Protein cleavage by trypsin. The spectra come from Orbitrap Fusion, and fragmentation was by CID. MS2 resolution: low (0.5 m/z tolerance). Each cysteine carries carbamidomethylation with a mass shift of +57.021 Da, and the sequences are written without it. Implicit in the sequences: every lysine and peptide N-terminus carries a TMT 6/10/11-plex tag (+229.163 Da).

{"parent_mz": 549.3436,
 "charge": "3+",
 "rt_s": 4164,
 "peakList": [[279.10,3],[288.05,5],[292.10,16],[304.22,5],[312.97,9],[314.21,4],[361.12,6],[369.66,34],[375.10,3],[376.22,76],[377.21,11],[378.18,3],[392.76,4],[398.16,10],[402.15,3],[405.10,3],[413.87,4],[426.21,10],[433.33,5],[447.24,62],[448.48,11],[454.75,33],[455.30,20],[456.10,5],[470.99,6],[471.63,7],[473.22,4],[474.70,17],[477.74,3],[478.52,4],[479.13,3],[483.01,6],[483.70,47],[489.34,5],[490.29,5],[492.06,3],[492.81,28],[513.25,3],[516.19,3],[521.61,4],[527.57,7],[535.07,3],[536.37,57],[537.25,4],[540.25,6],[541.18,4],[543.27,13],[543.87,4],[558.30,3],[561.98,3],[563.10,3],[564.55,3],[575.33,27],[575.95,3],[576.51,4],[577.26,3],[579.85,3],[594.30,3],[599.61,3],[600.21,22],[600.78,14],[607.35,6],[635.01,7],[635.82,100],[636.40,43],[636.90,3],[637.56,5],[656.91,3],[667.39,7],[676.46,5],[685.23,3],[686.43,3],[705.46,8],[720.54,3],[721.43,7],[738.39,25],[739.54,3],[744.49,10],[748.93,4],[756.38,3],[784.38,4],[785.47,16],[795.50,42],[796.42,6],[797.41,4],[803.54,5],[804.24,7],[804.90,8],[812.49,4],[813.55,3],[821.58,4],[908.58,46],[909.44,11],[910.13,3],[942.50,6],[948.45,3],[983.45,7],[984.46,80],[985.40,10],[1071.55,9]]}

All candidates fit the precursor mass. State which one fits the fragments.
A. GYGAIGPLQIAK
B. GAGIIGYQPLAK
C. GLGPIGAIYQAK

C
Matched b and y ion counts: 4 for A, 6 for B and 12 for C.

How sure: confident, 99%
Fragment ions: y4 2+ at 369.66, y1 at 376.22, y1 iso1 at 377.21, b7 2+ at 398.16, y5 2+ at 426.21, y2 at 447.24, b8 2+ at 454.75, y7 2+ at 490.29, b9 2+ at 536.37, precursor-H2O 3+ at 543.27, y3 at 575.33, b10 2+ at 600.21, b11 2+ at 635.82, b5 at 667.39, y4 at 738.39, y4 iso1 at 739.54, b7 at 795.50, b7 iso1 at 796.42, b8 at 908.58, b8 iso1 at 909.44, b9 at 1071.55